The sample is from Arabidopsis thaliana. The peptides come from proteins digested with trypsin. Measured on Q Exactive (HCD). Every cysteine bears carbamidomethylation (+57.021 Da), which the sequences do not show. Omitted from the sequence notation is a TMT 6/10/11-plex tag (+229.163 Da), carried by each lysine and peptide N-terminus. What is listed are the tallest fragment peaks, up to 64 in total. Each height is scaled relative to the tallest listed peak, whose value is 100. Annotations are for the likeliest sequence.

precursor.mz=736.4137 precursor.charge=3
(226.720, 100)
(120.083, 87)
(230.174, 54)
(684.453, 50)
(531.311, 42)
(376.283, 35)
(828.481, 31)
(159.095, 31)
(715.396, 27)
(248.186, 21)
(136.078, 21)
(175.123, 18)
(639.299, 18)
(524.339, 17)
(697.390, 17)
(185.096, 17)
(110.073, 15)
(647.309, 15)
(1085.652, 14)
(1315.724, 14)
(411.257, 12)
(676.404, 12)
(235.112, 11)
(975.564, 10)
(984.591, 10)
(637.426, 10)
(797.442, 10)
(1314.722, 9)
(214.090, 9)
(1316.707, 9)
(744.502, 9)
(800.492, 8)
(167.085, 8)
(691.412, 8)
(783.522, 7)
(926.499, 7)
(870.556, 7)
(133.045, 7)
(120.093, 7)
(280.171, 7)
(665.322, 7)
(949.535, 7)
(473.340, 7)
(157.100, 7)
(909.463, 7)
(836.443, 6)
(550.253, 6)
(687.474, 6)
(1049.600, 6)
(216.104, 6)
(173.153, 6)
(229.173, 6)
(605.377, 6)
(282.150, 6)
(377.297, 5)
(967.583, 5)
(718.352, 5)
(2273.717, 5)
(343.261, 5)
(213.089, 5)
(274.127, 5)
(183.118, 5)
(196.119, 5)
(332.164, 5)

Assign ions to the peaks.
[(175.12, "y1"), (684.45, "y6"), (783.52, "y7"), (870.56, "y8"), (984.59, "y9"), (1085.65, "y10"), (531.31, "b3"), (715.40, "b5"), (828.48, "b6"), (967.58, "y9-NH3"), (697.39, "b5-H2O"), (800.49, "a6"), (120.08, "immonium F"), (230.17, "whole tag")]

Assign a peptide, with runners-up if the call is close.
* SVDPSLFM[Oxidation]TNSVPSLLVR (very high, 99%)

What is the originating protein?
Magnesium transporter MRS2-11, chloroplastic (MRS2-11, Q058N4), residues 164 to 181.

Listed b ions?
b3, b5 and b6.

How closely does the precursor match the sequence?
The calculated m/z comes out at 736.4030, for an error of +14.6 ppm.

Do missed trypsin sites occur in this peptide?
Missed cleavages: none.